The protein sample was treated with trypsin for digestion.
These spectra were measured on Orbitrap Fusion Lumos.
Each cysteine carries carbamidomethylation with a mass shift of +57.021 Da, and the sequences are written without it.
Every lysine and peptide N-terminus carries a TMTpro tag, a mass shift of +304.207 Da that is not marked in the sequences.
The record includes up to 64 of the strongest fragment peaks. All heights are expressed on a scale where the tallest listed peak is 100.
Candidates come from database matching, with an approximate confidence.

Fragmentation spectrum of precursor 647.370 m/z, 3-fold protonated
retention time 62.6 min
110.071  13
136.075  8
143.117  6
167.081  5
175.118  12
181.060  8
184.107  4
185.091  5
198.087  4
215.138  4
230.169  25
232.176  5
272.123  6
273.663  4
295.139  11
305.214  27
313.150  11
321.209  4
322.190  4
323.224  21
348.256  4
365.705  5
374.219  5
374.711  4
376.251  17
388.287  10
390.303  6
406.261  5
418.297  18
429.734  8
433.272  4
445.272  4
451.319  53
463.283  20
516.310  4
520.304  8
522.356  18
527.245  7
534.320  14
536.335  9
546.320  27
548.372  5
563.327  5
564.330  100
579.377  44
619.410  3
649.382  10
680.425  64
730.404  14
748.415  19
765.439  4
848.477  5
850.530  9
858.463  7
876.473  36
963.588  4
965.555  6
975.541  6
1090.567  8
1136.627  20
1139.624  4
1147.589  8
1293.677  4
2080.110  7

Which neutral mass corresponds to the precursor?
1939.088 Da. Working: subtract the proton mass 1.00728 from the m/z, then multiply by 3.

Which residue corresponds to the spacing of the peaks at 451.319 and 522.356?
The residue mass of alanine (A) is 71.037, which matches the gap of 71.037.

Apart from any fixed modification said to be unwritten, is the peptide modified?
Yes, this peptide carries deamidation on N8.

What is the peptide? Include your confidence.
  ASTPSQVN(deam)GITGAK (99%)

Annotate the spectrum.
451.319  y1
522.356  y2
579.377  y3
680.425  y4
850.530  y6
965.555  y7
376.251  b1
463.283  b2
564.330  b3
748.415  b5
876.473  b6
975.541  b7
1090.567  b8
1147.589  b9
445.272  b2-18
546.320  b3-18
730.404  b5-18
858.463  b6-18
348.256  a1
536.335  a3
848.477  a6
167.081  internal PS-18
185.091  internal PS
215.138  internal IT
272.123  internal VN(deam)G
295.139  internal PSQ-18
313.150  internal PSQ
527.245  internal PSQVN(deam)
305.214  whole tag

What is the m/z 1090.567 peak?
m/z 1090.567 is due to b8, that is, the first 8 residues (ASTPSQVN), charge 1+.